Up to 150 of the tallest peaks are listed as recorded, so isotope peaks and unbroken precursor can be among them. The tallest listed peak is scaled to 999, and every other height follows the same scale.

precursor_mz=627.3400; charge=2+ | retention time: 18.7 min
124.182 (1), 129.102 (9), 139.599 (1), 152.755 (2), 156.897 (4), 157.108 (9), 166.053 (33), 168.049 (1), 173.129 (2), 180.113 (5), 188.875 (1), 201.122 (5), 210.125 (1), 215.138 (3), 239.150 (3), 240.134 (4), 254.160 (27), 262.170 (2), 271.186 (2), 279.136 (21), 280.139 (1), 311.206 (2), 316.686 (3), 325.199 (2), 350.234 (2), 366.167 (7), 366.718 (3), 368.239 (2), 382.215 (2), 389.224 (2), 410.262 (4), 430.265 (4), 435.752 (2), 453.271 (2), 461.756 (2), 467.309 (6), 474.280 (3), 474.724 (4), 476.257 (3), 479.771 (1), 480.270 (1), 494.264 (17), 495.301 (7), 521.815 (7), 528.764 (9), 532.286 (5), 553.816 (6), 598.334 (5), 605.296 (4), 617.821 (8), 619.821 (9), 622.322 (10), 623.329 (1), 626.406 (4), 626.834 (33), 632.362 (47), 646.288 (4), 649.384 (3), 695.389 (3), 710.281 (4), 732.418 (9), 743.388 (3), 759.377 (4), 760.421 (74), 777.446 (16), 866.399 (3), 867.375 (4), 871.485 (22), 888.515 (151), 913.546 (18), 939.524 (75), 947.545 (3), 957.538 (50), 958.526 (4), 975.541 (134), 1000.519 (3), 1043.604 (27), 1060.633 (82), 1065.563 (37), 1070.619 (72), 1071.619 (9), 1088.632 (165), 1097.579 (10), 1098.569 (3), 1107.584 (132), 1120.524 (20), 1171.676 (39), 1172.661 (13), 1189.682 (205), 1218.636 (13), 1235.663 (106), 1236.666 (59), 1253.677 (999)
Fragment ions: 1253.68 (p), 1088.63 (b9), 888.52 (b7), 975.54 (b8), 1060.63 (a9), 760.42 (b6), 1070.62 (b9-H2O), 957.54 (b8-H2O), 632.36 (b5), 166.05 (y1), 254.16 (b2), 871.49 (b7-NH3), 279.14 (y2), 494.26 (y4), 622.32 (y5), 1097.58 (y9), 732.42 (int(PQLHQK)), 1071.62 (b9-H2O M+1), 495.30 (b4), 366.17 (y3), 467.31 (a4), 430.27 (y4-CH4SO), 605.30 (y5-NH3), 958.53 (b8-NH3), 759.38 (y6), 316.69 (b5++), 1000.52 (y8), 743.39 (b6-NH3), 215.14 (y2-CH4SO), 476.26 (y4-H2O), 435.75 (b7-H2O++), 382.22 (b3), 623.33 (y5 M+1), 280.14 (y2 M+1)
Best hit: RPQLHQKSIM(ox) - 99%
Modifications: oxidation on M10
Calculated mass: 1252.6710 Da
Matched intensity: 68%
Backbone bonds with an ion: 9 of 9
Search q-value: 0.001
Taxon: Homo sapiens
Stretches of unproven order: none

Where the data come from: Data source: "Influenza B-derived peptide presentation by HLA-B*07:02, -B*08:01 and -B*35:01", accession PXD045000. The analysed material came from Homo sapiens. The sample: strain: C1R.B*07:02; material: B-lymphoblastoid cells; genotype: transfected with HLA-B*07:02; treatment: uninfected; extract: HLA class I peptides immunopurified with W6/32 antibody; fraction: pool 1. Note that the peptides were measured with no protease digestion. The instrument used was Q Exactive.